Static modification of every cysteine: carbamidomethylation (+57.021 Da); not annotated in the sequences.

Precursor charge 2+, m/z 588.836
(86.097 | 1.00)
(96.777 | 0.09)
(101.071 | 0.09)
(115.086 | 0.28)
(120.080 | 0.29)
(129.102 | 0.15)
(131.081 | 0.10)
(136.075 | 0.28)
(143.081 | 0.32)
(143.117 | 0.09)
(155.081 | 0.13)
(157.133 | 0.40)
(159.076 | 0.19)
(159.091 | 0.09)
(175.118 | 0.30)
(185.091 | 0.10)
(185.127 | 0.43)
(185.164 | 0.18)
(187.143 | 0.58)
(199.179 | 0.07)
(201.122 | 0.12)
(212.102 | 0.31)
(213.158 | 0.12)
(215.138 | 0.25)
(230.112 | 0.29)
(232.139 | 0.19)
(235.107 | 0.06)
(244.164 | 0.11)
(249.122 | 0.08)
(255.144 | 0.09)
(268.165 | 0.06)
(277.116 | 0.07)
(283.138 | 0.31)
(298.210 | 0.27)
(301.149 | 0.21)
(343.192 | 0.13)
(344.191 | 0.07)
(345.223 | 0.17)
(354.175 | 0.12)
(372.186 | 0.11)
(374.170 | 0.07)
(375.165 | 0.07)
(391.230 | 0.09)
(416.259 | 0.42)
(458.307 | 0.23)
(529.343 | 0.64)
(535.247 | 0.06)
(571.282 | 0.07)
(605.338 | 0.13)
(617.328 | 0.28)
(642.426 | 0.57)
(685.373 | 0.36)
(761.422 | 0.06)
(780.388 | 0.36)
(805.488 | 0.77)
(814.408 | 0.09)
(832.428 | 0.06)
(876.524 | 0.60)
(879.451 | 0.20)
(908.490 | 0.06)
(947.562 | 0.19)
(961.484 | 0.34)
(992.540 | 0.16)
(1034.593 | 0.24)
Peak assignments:
y1 +R 175.118
y2 +G 232.139
y3 +L 345.223
y4 +L 458.307
y5 +A 529.343
y6 +L 642.426
y7 +Y 805.488
y8 +A 876.524
y9 +A 947.562
y10 +S 1034.593
b2 +AA 143.081
b3 +S 230.112
b4 +A 301.149
b5 +A 372.186
b6 +Y 535.247
b3-H2O 212.102
b4-H2O 283.138
b5-H2O 354.175
a2 115.086
a5 344.191
internal AS-CO 131.081
internal LA-CO 157.133
internal AS 159.076
internal LA 185.127
internal AY 235.107
internal LAL 298.210
imm. L/I 86.097
imm. Y 136.075
Candidate: AASAAYLALLGR
Chance of being right: 99%
Other candidates: none
Modified residues: none; Elemental formula: C53H89N15O15; Monoisotopic mass: 1175.6663 Da; Explained intensity: 60%; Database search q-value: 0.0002; Precursor neutral mass: 1175.657 Da

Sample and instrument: Digest: trypsin. MS/MS on Q Exactive, fragmentation by HCD.